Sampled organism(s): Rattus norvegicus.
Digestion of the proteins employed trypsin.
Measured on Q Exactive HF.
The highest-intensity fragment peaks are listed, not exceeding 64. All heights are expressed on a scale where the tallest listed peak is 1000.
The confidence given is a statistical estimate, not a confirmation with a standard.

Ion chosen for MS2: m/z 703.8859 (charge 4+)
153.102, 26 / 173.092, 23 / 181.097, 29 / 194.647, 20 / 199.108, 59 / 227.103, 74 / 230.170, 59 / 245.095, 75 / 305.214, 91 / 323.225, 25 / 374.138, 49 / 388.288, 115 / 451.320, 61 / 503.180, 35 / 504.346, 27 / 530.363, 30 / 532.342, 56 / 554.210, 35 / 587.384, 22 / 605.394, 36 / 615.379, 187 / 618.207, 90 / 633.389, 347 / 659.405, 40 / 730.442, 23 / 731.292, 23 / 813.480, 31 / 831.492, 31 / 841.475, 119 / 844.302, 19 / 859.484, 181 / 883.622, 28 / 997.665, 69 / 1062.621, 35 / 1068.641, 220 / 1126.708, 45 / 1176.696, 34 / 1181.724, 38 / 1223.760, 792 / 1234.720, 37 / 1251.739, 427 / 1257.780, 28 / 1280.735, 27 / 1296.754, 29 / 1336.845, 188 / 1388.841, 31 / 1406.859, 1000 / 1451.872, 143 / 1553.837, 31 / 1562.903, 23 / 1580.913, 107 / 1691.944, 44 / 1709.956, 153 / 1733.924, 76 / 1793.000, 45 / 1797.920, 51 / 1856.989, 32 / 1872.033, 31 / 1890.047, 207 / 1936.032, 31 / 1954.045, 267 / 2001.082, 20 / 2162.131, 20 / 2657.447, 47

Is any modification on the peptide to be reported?
Yes, this peptide has a TMTpro tag on K3, oxidation on M7, a TMTpro tag on K15 and a TMTpro tag on K16.

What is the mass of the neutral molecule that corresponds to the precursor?
2811.514 Da, i.e. (m/z − 1.00728) × 4.

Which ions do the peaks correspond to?
m/z 451.320: y1
m/z 883.622: y2
m/z 997.665: y3
m/z 1126.708: y4
m/z 1223.760: y5
m/z 1336.845: y6
m/z 1451.872: y7
m/z 1580.913: y8
m/z 1709.956: y9
m/z 1856.989: y10
m/z 1954.045: y11
m/z 633.389: b3
m/z 730.442: b4
m/z 859.484: b5
m/z 1562.903: y8-H2O
m/z 1691.944: y9-H2O
m/z 1793.000: y10-CH4SO
m/z 1890.047: y11-CH4SO
m/z 1936.032: y11-H2O
m/z 2162.131: y13-H2O
m/z 615.379: b3-H2O
m/z 841.475: b5-H2O
m/z 173.092: a2
m/z 605.394: a3
m/z 831.492: a5
m/z 199.108: PE-CO internal
m/z 227.103: PE internal
m/z 245.095: PM[+15.9949] internal
m/z 374.138: EPM[+15.9949] internal
m/z 503.180: EPM[+15.9949]E internal
m/z 504.346: AK[+304.2071] internal
m/z 530.363: K[+304.2071]P internal
m/z 618.207: PM[+15.9949]EED internal
m/z 659.405: K[+304.2071]PE internal
m/z 731.292: PM[+15.9949]EEDL internal
m/z 305.214: cleaved tag

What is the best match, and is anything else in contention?
1. EAK[+304.2071]PEPM[+15.9949]EEDLPENK[+304.2071]K[+304.2071] [probable]
2. EAK[+304.2071]PEP[+15.9949]MEEDLPENK[+304.2071]K[+304.2071] [unlikely]

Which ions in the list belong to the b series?
b3, b4 and b5.

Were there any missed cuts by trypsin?
1, C-terminal to K15.

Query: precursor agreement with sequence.
The m/z calculates to 703.8859, so the error is 0.0 ppm.

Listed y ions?
y1, y2, y3, y4, y5, y6, y7, y8, y9, y10 and y11.